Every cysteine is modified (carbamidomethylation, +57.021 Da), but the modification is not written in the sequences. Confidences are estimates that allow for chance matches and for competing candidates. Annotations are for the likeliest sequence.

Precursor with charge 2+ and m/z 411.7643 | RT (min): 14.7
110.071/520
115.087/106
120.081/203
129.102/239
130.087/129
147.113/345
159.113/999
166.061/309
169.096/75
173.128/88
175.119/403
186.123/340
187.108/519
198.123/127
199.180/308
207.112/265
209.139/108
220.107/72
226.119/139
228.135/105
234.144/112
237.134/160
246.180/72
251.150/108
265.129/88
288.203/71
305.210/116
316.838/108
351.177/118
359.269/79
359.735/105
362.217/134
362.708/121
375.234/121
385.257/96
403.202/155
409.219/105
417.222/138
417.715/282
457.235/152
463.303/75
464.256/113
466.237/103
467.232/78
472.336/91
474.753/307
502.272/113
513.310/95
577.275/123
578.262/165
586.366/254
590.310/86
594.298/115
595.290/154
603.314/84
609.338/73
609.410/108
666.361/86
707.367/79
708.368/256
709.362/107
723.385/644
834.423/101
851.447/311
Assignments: 110.07 [imm(H)], 147.11 [y1], 186.12 [a2], 129.10 [y1-18], 130.09 [y1-17], 351.18 [b3], 305.21 [y5^2], 464.26 [b4], 609.41 [y5], 359.27 [y3], 246.18 [y2]
Match: NVHILVK (confidence 95%)
Modifications: none
Chemical formula: C38H67N11O9
Theoretical neutral mass: 821.5123 Da
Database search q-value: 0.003
Taxon: Bos taurus
Observed mass: 821.514 Da

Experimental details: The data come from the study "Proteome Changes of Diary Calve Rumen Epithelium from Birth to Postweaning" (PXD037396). The sample is from Bos taurus. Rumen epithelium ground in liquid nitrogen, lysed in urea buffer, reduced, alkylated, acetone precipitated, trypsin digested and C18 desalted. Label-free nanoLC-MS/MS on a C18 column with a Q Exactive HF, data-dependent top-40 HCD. The sample: strain: Holstein; material: rumen epithelium. Proteolytic enzyme: trypsin. Mass spectrometer Q Exactive HF, fragmentation HCD.